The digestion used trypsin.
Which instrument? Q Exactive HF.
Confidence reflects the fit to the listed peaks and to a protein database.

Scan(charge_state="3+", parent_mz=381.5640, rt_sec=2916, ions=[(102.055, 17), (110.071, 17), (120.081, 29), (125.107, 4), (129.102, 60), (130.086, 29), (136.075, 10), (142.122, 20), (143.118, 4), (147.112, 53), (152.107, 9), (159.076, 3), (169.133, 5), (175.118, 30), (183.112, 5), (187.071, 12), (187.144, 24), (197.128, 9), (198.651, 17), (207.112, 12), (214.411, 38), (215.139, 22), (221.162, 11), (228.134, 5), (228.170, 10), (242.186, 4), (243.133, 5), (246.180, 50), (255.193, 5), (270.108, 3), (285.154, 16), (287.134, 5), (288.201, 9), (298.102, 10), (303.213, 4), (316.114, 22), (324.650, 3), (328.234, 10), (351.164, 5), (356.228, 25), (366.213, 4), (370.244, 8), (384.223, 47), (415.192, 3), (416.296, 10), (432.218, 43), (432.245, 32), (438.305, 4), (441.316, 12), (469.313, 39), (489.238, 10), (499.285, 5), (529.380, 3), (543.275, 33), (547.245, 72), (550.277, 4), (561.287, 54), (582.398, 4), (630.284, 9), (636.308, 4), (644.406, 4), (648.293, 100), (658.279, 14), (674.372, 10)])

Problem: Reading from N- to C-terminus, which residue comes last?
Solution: K (lysine).

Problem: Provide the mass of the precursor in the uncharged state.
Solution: The neutral mass is 1141.670 Da, from (m/z − 1.00728) × 3.

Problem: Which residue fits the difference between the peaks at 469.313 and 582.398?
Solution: The difference is 113.085, which corresponds to leucine or isoleucine (L/I), residue mass 113.084.

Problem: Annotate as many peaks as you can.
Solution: immonium E 102.06, y_1-H2O 129.10, y_1-NH3 130.09, y_1 147.11, int. GAV 228.13, y_2-H2O 228.17, b_2 242.19, y_2 246.18, int. EGE-H2O 298.10, int. EGE 316.11, int. KGAV 356.23, b_4 370.24, y_4 432.25, a_5 441.32, b_5 469.31, y_5-H2O 543.28, y_5 561.29, b_6 582.40, y_6 674.37

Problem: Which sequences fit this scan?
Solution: IKGAVIEGEVK, 99%

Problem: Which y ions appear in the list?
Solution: y1, y2, y4, y5 and y6.